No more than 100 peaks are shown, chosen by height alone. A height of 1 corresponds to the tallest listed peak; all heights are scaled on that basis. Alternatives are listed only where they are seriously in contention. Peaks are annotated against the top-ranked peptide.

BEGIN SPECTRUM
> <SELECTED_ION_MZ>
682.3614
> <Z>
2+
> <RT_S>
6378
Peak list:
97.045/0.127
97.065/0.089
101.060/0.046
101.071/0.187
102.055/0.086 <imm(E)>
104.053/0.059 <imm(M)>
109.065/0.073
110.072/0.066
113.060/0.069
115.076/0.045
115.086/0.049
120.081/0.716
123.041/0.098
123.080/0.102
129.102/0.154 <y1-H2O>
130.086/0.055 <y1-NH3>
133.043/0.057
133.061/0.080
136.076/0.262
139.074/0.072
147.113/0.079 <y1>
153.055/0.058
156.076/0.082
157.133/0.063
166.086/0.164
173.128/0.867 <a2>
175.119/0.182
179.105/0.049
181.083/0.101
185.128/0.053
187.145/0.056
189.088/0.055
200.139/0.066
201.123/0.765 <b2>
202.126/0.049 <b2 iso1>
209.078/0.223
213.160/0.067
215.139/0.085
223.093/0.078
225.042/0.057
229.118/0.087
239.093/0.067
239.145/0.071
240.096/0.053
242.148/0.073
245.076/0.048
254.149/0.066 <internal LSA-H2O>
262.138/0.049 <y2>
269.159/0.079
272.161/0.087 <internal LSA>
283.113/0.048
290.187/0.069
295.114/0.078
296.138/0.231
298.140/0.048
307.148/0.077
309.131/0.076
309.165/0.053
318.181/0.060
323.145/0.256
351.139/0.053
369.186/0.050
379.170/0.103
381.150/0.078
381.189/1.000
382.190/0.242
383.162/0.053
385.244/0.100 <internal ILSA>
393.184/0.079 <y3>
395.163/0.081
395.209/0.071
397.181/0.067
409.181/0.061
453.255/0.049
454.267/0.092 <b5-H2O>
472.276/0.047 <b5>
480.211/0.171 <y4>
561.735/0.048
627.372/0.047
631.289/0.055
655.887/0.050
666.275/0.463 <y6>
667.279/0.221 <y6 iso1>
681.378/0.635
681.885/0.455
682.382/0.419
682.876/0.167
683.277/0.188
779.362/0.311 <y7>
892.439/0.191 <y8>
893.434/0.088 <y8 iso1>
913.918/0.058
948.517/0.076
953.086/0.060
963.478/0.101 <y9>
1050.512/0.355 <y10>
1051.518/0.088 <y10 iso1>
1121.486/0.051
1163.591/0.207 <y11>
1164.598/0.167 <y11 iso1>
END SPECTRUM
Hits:
  SILSALLGESMDK (0.99)
Mods: none | Monoisotopic mass: 1362.7065 Da | Bond coverage: 10 of 12 | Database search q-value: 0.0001 | Protein match: Adaptor protein complex large chain subunit BetaA (GL50803_0015339, E2RU20) | Measured neutral mass: 1362.708 Da

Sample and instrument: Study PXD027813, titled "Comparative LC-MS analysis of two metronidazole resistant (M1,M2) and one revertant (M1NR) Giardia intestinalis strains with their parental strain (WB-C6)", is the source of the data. This sample is of Giardia lamblia ATCC 50803 origin. Recorded for this sample: material: trophozoite cells; medium: TYI-S-33; strain: WB-C6; genotype: parental, metronidazole sensitive. Digestion of the proteins employed trypsin. Mass spectrometer: Q Exactive Plus. Fragmentation method: HCD.